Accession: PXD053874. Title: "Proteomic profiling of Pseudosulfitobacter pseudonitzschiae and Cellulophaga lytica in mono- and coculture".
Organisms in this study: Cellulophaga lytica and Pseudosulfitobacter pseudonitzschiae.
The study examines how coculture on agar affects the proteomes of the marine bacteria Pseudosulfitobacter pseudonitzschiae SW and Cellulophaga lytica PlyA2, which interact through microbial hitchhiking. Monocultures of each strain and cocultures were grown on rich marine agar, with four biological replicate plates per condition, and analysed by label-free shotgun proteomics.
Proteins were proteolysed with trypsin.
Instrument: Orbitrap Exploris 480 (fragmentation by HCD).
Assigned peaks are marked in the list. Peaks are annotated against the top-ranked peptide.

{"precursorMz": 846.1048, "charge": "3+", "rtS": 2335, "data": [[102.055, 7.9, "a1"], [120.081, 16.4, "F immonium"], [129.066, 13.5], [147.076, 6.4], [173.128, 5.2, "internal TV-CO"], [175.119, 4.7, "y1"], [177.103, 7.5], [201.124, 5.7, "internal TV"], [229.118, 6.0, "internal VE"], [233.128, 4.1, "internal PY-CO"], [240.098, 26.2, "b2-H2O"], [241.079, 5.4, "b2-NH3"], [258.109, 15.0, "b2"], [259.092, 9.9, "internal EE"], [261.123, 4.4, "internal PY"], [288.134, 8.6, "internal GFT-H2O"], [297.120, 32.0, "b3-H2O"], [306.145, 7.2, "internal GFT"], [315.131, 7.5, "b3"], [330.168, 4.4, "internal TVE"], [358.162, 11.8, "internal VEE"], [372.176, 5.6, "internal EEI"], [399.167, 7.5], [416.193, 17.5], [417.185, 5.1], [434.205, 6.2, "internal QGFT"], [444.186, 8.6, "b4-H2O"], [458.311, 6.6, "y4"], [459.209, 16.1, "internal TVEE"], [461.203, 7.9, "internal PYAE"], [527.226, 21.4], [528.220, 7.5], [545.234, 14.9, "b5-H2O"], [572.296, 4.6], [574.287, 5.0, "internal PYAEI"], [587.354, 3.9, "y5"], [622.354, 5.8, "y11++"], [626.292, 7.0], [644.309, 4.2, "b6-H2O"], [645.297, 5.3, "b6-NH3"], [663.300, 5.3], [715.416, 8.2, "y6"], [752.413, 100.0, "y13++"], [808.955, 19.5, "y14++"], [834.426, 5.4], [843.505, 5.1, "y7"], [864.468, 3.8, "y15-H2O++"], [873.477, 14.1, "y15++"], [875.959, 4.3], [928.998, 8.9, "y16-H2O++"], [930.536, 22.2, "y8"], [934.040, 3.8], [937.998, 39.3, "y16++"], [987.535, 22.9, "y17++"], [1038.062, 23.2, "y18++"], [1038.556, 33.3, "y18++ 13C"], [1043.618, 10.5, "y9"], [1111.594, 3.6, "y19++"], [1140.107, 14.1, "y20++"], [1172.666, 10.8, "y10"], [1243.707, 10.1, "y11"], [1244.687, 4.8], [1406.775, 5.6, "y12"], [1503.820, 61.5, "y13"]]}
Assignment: EQGFTVEEIPYAEISKQEGLLR
ID confidence: 99%
PTMs: none
Share of listed intensity explained: 85%
Residues the ladder does not order: E1-Q2, G19-L21